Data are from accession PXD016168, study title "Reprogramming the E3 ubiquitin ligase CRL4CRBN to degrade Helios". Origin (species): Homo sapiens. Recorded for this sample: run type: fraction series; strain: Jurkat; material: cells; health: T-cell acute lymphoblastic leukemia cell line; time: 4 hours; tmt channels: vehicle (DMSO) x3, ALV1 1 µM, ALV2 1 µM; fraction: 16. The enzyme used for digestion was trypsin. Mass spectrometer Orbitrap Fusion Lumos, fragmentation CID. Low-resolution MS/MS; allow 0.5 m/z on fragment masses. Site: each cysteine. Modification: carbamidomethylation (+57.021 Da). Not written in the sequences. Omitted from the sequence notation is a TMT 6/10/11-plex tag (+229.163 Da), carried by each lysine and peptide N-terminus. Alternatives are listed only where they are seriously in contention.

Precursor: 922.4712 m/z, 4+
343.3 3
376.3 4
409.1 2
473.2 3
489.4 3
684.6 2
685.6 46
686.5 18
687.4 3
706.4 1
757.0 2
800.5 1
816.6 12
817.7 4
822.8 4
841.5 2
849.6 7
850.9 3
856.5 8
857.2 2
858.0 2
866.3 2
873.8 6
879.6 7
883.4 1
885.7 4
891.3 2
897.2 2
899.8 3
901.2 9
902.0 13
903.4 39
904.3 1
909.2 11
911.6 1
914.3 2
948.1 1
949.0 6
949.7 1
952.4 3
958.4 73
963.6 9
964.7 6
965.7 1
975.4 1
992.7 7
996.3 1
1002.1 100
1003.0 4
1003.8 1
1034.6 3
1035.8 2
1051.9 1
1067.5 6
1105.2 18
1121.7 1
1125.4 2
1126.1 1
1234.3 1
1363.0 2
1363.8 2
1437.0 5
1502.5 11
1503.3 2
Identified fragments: y1 at 376.3; y4 at 685.6; y4++ at 343.3; y5 at 816.6; y6 at 963.6; y7 at 1034.6; b13++ at 857.2; b21+++ at 856.5; b23+++ at 909.2; y4 iso1 at 686.5; y5 iso1 at 817.7; y6 iso1 at 964.7; y7 iso1 at 1035.8
Proposed peptides:
1. NYSEGLTMHTHIVSTSNFSETSAFMPVLK (high)
Formula: C158[13C]8H258N38[15N]2O50S2
Mass error: +0.8 ppm
Intensity explained: 25%
Cleavages seen: 7 of 28
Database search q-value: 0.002
Organism: Homo sapiens
Observed mass: 3685.856 Da
Residues the ladder does not order: N1-V13, S14-T21, P26-L28